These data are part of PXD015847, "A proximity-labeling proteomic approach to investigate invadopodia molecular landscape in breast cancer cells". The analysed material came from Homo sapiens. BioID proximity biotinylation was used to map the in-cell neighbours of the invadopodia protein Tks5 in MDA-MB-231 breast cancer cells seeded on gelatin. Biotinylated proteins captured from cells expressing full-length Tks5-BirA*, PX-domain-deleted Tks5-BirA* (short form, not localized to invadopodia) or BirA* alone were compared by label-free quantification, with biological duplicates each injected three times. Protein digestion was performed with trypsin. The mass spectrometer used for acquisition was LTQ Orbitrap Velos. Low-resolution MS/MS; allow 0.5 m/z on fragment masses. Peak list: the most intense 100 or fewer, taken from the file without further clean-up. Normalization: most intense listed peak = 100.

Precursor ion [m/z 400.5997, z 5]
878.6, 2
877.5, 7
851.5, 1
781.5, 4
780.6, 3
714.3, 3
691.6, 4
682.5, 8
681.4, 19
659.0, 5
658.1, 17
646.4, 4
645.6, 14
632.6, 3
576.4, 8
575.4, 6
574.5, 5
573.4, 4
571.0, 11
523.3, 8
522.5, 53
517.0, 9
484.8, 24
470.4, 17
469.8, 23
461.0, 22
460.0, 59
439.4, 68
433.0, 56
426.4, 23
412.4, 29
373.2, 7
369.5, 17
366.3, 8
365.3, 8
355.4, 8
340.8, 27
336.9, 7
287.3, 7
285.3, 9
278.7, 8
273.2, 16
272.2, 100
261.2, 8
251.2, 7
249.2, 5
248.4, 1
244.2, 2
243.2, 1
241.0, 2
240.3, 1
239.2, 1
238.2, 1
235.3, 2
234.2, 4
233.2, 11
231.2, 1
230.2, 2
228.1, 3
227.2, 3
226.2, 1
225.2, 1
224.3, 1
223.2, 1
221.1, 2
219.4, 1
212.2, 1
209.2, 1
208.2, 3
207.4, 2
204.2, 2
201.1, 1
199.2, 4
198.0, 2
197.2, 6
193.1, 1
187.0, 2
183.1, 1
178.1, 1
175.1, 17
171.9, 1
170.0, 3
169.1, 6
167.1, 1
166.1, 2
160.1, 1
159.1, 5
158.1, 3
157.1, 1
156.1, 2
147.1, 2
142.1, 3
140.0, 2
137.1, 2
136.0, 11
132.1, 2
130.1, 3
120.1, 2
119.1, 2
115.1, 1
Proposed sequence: YIHWNHPVLEHWDPR (95%)
PTMs: none; Explained intensity: 20%; Cleavages seen: 6 of 14; From protein: Glycoprotein endo-alpha-1,2-mannosidase (MANEA, Q5SRI9); Residues: 120-134
Peak assignments:
136.0  imm(Y)
158.1  y1-NH3
159.1  imm(W)
175.1  y1
249.2  a2
272.2  y2
426.4  b6 2+
573.4  y4
645.6  b10 2+
714.3  b5